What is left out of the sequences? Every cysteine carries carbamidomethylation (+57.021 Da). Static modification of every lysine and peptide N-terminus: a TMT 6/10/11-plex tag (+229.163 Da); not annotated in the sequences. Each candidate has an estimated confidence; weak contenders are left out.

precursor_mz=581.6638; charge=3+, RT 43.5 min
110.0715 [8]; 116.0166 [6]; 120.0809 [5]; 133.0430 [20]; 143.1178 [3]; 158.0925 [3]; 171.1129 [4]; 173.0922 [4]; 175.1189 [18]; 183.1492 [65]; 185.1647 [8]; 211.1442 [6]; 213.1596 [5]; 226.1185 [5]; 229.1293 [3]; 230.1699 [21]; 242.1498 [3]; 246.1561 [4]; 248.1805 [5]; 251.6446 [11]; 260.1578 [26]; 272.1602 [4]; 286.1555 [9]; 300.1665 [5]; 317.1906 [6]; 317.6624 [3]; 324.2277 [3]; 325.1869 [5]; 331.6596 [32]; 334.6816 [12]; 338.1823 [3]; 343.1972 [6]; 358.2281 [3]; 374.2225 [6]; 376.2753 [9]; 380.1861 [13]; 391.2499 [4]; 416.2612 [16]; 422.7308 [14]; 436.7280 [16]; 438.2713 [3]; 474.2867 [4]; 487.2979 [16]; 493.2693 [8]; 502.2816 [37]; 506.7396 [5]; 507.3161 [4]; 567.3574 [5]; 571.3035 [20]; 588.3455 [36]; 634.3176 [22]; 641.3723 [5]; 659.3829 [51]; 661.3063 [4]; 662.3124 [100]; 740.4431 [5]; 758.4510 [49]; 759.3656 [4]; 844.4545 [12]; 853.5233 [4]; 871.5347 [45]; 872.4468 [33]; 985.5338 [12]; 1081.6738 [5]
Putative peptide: SGQCPILVATAVAAR
How sure: 99%
Modifications: only the fixed ones; Formula: C72[13C]4H132N21[15N]O22S; Calculated mass: 1741.9712 Da; Bond coverage: 13 of 14; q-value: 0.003; Neutral mass: 1741.970 Da
Fragment annotation:
imm. C(cam): 133.0430
int(VA-CO): 143.1178
y1-NH3: 158.0925
int(VA): 171.1129
int(AT): 173.0922
y1: 175.1189
int(PI-CO): 183.1492
int(LV-CO): 185.1647
int(PI): 211.1442
int(LV): 213.1596
y2-NH3: 229.1293
whole tag: 230.1699
int(AVA): 242.1498
y2: 246.1561
int(VAT): 272.1602
y3-NH3: 300.1665
y3: 317.1906
int(PIL): 324.2277
int(VATA): 343.1972
b2: 374.2225
y4: 416.2612
a3: 474.2867
y5: 487.2979
b3: 502.2816
y6: 588.3455
a4: 634.3176
y7-H2O: 641.3723
y7: 659.3829
b4: 662.3124
y8-H2O: 740.4431
y8: 758.4510
b5: 759.3656
a6: 844.4545
y9-H2O: 853.5233
y9: 871.5347
b6: 872.4468
b7: 985.5338
y11: 1081.6738

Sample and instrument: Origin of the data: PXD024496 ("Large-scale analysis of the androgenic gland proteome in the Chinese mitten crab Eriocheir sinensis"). Sample: Eriocheir sinensis. Experimental condition: material: androgenic gland. enzyme=trypsin. Mass spectrometer Q Exactive HF, fragmentation HCD.